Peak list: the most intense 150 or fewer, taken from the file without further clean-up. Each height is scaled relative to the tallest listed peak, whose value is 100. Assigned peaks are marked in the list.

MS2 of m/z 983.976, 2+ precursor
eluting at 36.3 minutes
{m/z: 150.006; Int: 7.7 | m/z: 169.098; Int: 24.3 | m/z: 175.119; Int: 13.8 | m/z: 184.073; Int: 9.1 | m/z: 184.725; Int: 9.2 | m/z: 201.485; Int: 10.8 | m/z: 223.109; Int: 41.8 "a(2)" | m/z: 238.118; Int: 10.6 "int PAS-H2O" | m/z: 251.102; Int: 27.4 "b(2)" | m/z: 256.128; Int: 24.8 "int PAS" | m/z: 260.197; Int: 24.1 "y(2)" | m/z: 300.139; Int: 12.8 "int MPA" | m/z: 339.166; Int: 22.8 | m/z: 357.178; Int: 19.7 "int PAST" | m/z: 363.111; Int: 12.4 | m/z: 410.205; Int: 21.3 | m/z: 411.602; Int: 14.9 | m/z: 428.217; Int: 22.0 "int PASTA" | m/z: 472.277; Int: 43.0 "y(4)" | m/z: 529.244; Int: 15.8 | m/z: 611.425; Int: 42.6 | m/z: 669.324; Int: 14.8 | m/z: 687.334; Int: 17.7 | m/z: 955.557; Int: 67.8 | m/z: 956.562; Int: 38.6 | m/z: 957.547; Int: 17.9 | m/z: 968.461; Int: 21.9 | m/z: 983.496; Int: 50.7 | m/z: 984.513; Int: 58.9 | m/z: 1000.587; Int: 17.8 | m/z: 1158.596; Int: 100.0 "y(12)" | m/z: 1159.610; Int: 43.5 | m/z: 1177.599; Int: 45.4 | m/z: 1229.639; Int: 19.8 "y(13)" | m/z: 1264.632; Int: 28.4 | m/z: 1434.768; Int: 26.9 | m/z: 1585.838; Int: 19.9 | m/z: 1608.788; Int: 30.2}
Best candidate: SYMPASTAPTSASATAPDLK, strong
Elemental formula: C84H135N21O31S
Share of listed intensity explained: 33%
Bond coverage: 5 of 19
Neutral mass: 1965.937 Da
Order not fixed by the main ion series: S1-Y2, M3-T7, P9-A16, P17-D18, L19-K20

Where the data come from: Proteolysis was carried out with trypsin. For these spectra the fragmentation method was HCD.